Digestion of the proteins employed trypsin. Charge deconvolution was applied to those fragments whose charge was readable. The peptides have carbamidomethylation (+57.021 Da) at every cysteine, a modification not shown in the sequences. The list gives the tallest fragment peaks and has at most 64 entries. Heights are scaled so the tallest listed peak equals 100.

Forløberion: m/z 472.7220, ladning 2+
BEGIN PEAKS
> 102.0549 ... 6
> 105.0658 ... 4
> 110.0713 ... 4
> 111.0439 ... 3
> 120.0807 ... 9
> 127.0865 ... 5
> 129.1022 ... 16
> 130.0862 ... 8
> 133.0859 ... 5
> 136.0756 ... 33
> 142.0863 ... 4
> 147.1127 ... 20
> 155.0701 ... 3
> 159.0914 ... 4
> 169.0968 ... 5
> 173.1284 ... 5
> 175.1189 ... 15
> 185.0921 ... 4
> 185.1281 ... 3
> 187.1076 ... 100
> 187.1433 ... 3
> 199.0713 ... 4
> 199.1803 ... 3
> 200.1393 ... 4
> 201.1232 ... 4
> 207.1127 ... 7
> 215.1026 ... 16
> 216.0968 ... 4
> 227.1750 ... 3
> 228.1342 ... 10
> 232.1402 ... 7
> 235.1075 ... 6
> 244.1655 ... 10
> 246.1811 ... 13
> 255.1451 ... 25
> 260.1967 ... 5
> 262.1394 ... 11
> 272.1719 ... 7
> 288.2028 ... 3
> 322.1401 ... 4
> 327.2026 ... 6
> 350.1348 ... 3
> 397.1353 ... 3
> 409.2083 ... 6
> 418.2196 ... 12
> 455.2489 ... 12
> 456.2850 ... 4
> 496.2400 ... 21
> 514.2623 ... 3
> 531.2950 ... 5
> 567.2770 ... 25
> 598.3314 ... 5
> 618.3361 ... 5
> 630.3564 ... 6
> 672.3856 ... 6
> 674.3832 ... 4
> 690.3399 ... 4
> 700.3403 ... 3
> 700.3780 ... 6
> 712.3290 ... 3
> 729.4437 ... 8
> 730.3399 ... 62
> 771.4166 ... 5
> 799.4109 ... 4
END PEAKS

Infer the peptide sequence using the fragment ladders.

Taking the precursor at m/z 472.7220 with its charge of 2+, we get a neutral mass of 943.429 Da.

y series read C-terminus first; origin at water plus a proton (19.018):
y1 147.1127: +128.0949 = K
y2 262.1394: +115.0267 = D
y3 409.2083: +147.0689 = F
y4 496.2400: +87.0317 = S
y5 567.2770: +71.0370 = A
y6 730.3399: +163.0629 = Y
The gap from the last y ion to the whole peptide (MH+) is 214.10, which corresponds to maybe D + V; order not shown

Combined: <gap 214.10>YASFDK. These steps give only the mass of each gap.

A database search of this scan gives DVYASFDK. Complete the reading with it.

The gap of 214.10 is DV, calculated 214.095.
Total: 943.429 Da calculated, 943.429 Da from the precursor.

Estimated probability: 99%
Ions assigned: imm. F 120.0807, y1-H2O 129.1022, y1-NH3 130.0862, imm. Y 136.0756, y1 147.1127, a2 187.1076, int YA-CO 207.1127, b2 215.1026, int YA 235.1075, y2 262.1394, int YAS 322.1401, int SFD 350.1348, y3 409.2083, y4 496.2400, y5 567.2770, y6-H2O 712.3290, y6 730.3399